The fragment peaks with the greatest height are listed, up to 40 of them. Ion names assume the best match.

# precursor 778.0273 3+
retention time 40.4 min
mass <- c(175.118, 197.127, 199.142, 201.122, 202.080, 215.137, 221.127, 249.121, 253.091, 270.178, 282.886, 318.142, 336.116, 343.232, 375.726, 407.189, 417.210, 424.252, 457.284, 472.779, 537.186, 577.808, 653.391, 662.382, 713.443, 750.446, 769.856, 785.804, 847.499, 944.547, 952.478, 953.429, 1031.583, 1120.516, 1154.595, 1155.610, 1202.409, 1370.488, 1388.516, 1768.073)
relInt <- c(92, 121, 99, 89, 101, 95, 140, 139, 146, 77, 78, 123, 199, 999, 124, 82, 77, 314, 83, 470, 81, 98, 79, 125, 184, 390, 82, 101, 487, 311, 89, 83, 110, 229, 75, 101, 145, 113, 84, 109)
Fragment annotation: {"653.39": "y6", "750.45": "y7 +P", "375.73": "y7^2", "847.50": "y8 +P", "424.25": "y8^2", "944.55": "y9 +P", "472.78": "y9^2", "1031.58": "y10 +S", "202.08": "b2 +SN", "537.19": "b10^2", "1202.41": "b11 +E", "1388.52": "b13 +VS", "1370.49": "b13-18", "197.13": "PV internal", "199.14": "VV internal", "253.09": "HD internal"}
Candidate: SNSQSDSHDDEVSPPPPNPVVK
Assignment confidence: fairly high, 85%
Could also be: -
Elemental formula: C97H150N28O39; Theoretical neutral mass: 2331.0615 Da; Precursor mass error: -0.6 ppm; Intensity explained: 47%; Backbone bonds with an ion: 8 of 21; Organism: Sparus aurata; Order taken from the database: S1-N2, S3-D10, P17-K22

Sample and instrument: The material is from Sparus aurata. Proteolysis: trypsin. Spectrometer: Q Exactive.